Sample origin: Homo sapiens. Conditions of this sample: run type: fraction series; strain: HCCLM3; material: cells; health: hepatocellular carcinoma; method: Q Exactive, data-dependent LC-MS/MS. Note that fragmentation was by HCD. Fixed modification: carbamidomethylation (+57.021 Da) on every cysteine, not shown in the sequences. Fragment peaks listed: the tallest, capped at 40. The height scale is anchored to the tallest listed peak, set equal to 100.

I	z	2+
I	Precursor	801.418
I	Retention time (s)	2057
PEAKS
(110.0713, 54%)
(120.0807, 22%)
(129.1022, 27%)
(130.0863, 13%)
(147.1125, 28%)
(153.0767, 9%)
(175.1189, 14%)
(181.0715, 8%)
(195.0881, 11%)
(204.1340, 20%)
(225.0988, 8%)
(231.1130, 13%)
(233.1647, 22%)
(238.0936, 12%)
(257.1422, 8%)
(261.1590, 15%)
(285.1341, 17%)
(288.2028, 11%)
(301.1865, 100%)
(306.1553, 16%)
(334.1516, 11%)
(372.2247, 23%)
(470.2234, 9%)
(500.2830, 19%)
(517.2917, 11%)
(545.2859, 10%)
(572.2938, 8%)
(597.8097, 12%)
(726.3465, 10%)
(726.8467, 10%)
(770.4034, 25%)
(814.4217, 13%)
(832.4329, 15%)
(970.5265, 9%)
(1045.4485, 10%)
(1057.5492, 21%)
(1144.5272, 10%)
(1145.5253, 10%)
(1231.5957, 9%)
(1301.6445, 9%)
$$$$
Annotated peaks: 147.1125: y1+ +K, 204.1340: y2+ +G, 301.1865: y3+ +P, 372.2247: y4+ +A, 770.4034: y8+, 970.5265: y10+ +SL, 1057.5492: y11+ +S, 597.8097: y12++ +H, 261.1590: b2+ +FI, 545.2859: b4+ +FH, 832.4329: b7+ +SSL, 1301.6445: b12+, 129.1022: y1-H2O+, 130.0863: y1-NH3+, 814.4217: b7-H2O+, 233.1647: a2+, 517.2917: a4+, 225.0988: int HS, 285.1341: int FH, 470.2234: int PTAEA, 110.0713: imm H, 120.0807: imm F
Ranking:
  FIFHSSLPTAEAPGK	99%
Chemical formula: C75H112N18O21
Explained intensity: 71%
Source protein: Protein transport protein Sec24D (SEC24D, O94855)
Location: 578-592
Stretches of unproven order: F1-I2, S6-L7, P8-E11